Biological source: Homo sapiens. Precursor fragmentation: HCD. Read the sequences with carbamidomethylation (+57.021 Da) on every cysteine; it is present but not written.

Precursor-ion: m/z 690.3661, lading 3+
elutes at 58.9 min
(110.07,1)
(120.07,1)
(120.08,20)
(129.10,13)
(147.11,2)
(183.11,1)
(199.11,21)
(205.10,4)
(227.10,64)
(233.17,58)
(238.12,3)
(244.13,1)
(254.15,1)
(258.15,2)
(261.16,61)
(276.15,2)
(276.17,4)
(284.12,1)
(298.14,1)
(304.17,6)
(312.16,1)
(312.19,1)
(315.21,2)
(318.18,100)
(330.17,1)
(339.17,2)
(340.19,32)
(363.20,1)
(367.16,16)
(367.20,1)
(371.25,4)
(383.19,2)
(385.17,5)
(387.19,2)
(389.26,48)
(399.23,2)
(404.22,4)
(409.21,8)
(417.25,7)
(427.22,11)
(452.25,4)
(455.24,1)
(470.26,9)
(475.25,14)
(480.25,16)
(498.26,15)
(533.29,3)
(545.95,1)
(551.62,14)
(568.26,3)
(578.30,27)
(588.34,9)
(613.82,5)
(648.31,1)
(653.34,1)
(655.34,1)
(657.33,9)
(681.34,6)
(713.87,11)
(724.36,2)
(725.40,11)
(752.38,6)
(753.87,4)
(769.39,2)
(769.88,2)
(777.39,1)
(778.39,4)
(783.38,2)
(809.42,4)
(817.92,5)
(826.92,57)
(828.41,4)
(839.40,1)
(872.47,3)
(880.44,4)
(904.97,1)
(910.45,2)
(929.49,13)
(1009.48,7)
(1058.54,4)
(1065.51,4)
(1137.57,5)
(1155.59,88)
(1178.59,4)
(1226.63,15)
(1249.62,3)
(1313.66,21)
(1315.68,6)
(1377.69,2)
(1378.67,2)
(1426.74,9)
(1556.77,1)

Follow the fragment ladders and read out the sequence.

The precursor sits at m/z 690.3661 with charge 3+, so the neutral mass is 2068.076 Da.

Here is the y series, read from the C-terminus and starting from water plus a proton (19.018):
y1 147.11: +128.09 = K
y3 404.22: +257.11 = a gap that could be A + W, or E + Q
y4 475.25: +71.03 = A
y5 588.34: +113.09 = L/I
y6 725.40: +137.06 = H
y7 872.47: +147.07 = F
y8 929.49: +57.02 = G
y9 1058.54: +129.05 = E
y10 1155.59: +97.05 = P
y11 1226.63: +71.04 = A
y12 1313.66: +87.03 = S
y13 1426.74: +113.08 = L/I
Remainder from the last y ion to MH+: 642.34 = an unassigned stretch

b series (read from the N-terminus; start 1.007, a proton):
b2 261.16: +260.15 = a gap that could be F + L/I
b3 318.18: +57.02 = G
b4 417.25: +99.07 = V

The complement of y 1426.74 lies 226.10 from b 417.25: a gap that could be E + P

These steps get as far as [gap 260.15]GV[gap 226.10]LSAPEGFHLA[gap 257.11]K, leaving the gaps open. L stands for leucine or isoleucine, which have the same mass.

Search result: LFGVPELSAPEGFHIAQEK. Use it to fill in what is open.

LF weighs 260.152, for the gap of 260.15.
PE weighs 226.095, for the gap of 226.10.
QE weighs 257.101, for the gap of 257.11.
Total: 2068.063 Da calculated, 2068.076 Da from the precursor.

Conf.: 99%
Labelled peaks: y1 at 147.11 | y3 at 404.22 | y4 at 475.25 | y5 at 588.34 | y6 at 725.40 | y6^2 at 363.20 | y7 at 872.47 | y8 at 929.49 | y9 at 1058.54 | y10 at 1155.59 | y10^2 at 578.30 | y11 at 1226.63 | y11^2 at 613.82 | y12 at 1313.66 | y12^2 at 657.33 | y13 at 1426.74 | y13^2 at 713.87 | y14^2 at 778.39 | y15^2 at 826.92 | y17^2 at 904.97 | b2 at 261.16 | b3 at 318.18 | b4 at 417.25 | y1-18 at 129.10 | y2-18 at 258.15 | y3-17 at 387.19 | y10-18 at 1137.57 | y14-18^2 at 769.39 | y14-17^2 at 769.88 | y15-18^2 at 817.92 | a2 at 233.17 | a4 at 389.26 | internal-PE-28 at 199.11 | internal-FG at 205.10 | internal-PE at 227.10 | internal-GVP at 254.15 | internal-PEG at 284.12 | internal-APE at 298.14 | internal-FGV at 304.17 | internal-ELS-18 at 312.16 | internal-ELS at 330.17 | internal-PEL at 340.19 | internal-GVPE at 383.19 | internal-SAPE at 385.17 | internal-PELS at 427.22 | internal-GFHI at 455.24 | internal-PELSA at 498.26 | internal-PEGFH at 568.26 | internal-PEGFHI at 681.34 | imm H at 110.07 | imm F at 120.08